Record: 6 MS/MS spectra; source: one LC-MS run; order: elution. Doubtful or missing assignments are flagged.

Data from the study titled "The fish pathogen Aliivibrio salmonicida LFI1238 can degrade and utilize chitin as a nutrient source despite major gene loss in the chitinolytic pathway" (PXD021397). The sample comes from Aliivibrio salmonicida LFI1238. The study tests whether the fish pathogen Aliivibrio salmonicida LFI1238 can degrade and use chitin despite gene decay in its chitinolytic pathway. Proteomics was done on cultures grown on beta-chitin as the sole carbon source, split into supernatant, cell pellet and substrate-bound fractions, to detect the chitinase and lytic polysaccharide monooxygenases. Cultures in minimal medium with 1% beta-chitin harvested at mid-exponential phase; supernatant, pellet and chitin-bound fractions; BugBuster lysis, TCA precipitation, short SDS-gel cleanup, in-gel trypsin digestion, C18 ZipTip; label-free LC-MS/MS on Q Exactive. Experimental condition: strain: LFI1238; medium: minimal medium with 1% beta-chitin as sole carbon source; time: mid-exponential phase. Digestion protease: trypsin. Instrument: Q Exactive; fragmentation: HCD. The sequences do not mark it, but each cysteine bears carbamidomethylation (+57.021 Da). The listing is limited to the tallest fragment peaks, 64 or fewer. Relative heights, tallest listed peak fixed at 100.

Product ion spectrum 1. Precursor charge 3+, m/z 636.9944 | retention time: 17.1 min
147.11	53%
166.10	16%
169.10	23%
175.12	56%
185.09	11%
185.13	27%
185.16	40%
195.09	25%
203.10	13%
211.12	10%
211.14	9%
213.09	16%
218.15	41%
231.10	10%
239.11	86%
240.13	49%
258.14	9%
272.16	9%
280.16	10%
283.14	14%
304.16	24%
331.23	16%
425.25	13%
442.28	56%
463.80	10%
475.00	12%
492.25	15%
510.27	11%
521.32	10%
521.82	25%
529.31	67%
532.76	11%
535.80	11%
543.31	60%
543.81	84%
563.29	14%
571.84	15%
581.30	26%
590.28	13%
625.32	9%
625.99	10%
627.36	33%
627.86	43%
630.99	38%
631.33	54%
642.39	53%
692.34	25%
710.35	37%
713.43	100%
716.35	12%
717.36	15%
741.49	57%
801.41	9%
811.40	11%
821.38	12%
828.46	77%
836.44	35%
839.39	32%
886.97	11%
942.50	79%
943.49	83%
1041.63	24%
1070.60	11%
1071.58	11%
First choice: HTASLAEEKNDALSPAVR
P(correct): 90%
Precursor error: -4.6 ppm
From protein: Dihydrolipoyllysine-residue succinyltransferase component of 2-oxoglutarate dehydrogenase complex (sucB, B6EHV5)
Precursor neutral mass: 1907.961 Da
Peak identities: y1 (175.12) | y4 (442.28) | y5 (529.31) | y6 (642.39) | y7 (713.43) | y8 (828.46) | y9 (942.50) | y10 (1070.60) | y10(2+) (535.80) | b2 (239.11) | b5 (510.27) | b6 (581.30) | b7 (710.35) | b8 (839.39) | y4-NH3 (425.25) | b5-H2O (492.25) | b6-H2O (563.29) | b7-H2O (692.34) | b8-H2O (821.38) | a2 (211.12) | a8 (811.40) | precursor-H2O(3+) (630.99) | precursor-NH3(3+) (631.33) | int PA (169.10) | int SP (185.09) | int LA (185.13) | int EK-H2O (240.13) | int EK (258.14) | int ASL (272.16)

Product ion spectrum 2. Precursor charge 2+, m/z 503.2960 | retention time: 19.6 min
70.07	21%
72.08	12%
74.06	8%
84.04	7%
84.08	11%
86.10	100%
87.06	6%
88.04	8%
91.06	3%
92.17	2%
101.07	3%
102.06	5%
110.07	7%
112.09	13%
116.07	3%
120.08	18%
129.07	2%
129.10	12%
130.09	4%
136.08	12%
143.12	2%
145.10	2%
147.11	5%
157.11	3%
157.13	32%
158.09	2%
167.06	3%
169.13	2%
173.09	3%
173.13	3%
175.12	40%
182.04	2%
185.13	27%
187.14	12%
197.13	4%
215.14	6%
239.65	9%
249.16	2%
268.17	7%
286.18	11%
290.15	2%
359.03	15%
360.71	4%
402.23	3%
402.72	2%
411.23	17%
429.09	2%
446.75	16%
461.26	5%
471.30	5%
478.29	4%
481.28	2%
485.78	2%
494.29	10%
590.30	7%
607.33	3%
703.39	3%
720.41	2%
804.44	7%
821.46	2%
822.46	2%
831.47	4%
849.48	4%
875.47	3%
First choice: ALLRDVYR
P(correct): 30%
Precursor neutral mass: 1004.577 Da
Peak identities: y1 (175.12) | y6 (821.46) | y6(2+) (411.23) | b2 (185.13) | b7 (831.47) | y1-H2O (157.11) | y1-NH3 (158.09) | y6-NH3 (804.44) | y6-H2O(2+) (402.23) | y6-NH3(2+) (402.72) | a2 (157.13) | precursor-H2O(2+) (494.29) | immonium V (72.08) | immonium L/I (86.10) | immonium D (88.04) | immonium R-NH3 (112.09) | immonium Y (136.08) | y6 13C (822.46)

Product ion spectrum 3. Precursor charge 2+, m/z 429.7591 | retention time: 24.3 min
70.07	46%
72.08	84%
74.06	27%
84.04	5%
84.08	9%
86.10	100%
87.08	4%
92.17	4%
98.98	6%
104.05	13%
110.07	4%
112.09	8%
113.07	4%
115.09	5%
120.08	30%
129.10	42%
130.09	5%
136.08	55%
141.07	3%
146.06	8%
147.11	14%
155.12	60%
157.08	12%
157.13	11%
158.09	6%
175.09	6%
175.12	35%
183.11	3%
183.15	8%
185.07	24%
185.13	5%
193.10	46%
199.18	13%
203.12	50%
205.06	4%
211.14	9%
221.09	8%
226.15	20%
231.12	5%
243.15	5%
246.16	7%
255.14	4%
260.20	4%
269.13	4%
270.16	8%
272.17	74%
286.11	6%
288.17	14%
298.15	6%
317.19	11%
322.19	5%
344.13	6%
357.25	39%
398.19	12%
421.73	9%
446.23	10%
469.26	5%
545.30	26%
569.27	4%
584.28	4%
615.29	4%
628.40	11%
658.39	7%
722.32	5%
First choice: VMSAIPLK
P(correct): 98%
Precursor error: -0.9 ppm
From protein: Uridylate kinase (pyrH, B6EK55)
Precursor neutral mass: 857.504 Da
Peak identities: y1 (147.11) | y2 (260.20) | y3 (357.25) | y6 (628.40) | b2 (231.12) | y1-H2O (129.10) | y1-NH3 (130.09) | a2 (203.12) | immonium P (70.07) | immonium V (72.08) | immonium K-NH3 (84.08) | immonium L/I (86.10) | immonium M (104.05)

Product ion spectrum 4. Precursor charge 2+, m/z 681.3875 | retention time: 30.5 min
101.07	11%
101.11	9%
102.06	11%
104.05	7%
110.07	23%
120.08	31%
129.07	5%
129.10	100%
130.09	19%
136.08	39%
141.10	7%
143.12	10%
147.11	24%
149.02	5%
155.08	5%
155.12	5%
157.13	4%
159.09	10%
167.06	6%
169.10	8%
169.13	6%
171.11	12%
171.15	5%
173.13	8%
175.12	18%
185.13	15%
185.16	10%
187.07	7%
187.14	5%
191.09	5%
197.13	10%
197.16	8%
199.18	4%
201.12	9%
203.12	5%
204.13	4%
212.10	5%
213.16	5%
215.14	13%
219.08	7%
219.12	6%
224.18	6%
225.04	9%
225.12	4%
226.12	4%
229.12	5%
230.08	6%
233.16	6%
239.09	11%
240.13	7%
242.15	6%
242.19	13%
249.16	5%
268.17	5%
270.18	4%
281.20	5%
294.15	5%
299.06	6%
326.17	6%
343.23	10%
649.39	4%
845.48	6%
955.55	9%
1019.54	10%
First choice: KLTPLDISSLM[+15.9949]K
P(correct): 90%
Precursor error: -2.3 ppm
From protein: UPF0246 protein VSAL_I2547 (VSAL_I2547, B6EKX9)
Precursor neutral mass: 1360.760 Da
Peak identities: y1 (147.11) | y2 (294.15) | y9 (1019.54) | b2 (242.19) | b3 (343.23) | b9 (955.55) | y1-H2O (129.10) | y1-NH3 (130.09) | b2-H2O (224.18) | a1 (101.11) | precursor-CH4SO(2+) (649.39) | immonium M (104.05)

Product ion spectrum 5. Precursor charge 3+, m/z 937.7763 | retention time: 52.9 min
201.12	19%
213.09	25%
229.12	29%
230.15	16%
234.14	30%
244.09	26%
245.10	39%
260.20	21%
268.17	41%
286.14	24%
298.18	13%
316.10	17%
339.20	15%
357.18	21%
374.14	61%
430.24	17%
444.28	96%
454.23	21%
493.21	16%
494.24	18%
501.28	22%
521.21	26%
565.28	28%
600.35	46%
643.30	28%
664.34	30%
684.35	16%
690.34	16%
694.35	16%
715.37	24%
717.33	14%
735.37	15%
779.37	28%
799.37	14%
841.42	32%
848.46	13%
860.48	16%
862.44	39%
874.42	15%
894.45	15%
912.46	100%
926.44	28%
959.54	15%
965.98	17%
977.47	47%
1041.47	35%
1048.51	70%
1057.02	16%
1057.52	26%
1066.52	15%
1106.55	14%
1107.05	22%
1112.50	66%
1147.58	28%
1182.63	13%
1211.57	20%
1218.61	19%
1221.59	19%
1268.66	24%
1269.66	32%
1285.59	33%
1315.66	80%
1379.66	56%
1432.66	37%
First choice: LDGASLHFAPM[+15.9949]EFPAVADFDVATAM[+15.9949]R
P(correct): 99%
Precursor error: +1.0 ppm
From protein: Uridine phosphorylase (udp, B6ENM3)
Precursor neutral mass: 2810.307 Da
Peak identities: y4 (494.24) | y5 (565.28) | y6 (664.34) | y7 (779.37) | y8 (926.44) | y9 (1041.47) | y10 (1112.50) | y11 (1211.57) | y13 (1379.66) | y13(2+) (690.34) | b2 (229.12) | b3 (286.14) | b4 (357.18) | b7 (694.35) | b8 (841.42) | b9 (912.46) | b12 (1285.59) | b12(2+) (643.30) | b13 (1432.66) | y4-CH4SO (430.24) | y5-CH4SO (501.28) | y6-CH4SO (600.35) | y7-CH4SO (715.37) | y8-CH4SO (862.44) | y9-CH4SO (977.47) | y10-CH4SO (1048.51) | y11-CH4SO (1147.58) | y12-CH4SO (1218.61) | y13-CH4SO (1315.66) | b9-H2O (894.45) | b12-CH4SO (1221.59) | a2 (201.12) | int DGA (244.09) | int PAV (268.17) | int PAVA (339.20) | int PM[+15.9949]E (374.14) | int PAVAD (454.23) | int PM[+15.9949]EF (521.21)

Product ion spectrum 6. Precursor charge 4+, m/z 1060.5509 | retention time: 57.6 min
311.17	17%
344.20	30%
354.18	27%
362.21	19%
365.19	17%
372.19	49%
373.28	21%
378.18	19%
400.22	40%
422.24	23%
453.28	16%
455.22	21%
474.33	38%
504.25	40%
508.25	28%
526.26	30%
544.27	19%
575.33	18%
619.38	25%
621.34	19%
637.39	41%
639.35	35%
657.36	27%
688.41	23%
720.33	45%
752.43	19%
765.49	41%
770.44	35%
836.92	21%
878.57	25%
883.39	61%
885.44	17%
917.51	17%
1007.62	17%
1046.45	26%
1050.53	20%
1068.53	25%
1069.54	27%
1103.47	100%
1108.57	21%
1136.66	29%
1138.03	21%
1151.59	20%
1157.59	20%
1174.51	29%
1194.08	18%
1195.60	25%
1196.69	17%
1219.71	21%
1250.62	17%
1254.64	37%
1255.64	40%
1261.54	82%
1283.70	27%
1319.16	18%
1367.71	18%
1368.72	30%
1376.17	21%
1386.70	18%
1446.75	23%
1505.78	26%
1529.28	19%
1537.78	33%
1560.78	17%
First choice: EKNTALLFTFPLINHLINNNQDQNYM[+15.9949]EEIKYTLLK
P(correct): 99%
Precursor error: +0.5 ppm
From protein: Exported protein, putative phage protein (VSAL_I1922, B6EGM7)
Precursor neutral mass: 4238.174 Da
Peak identities: y3 (373.28) | y4 (474.33) | y5 (637.39) | y6 (765.49) | y7 (878.57) | y8 (1007.62) | y9 (1136.66) | y10 (1283.70) | y11 (1446.75) | y19(2+) (1194.08) | y20(2+) (1250.62) | y21(2+) (1319.16) | y22(2+) (1376.17) | y25(2+) (1537.78) | b3 (372.19) | b5 (544.27) | b6 (657.36) | b7 (770.44) | b8 (917.51) | y5-H2O (619.38) | y25-CH4SO(2+) (1505.78) | y25-NH3(2+) (1529.28) | b3-H2O (354.18) | b4-H2O (455.22) | b5-H2O (526.26) | b6-H2O (639.35) | b7-H2O (752.43) | a3 (344.20) | int LFT (362.21) | int INH (365.19) | int NTAL (400.22) | int PLINH (575.33) | int PLINHL (688.41)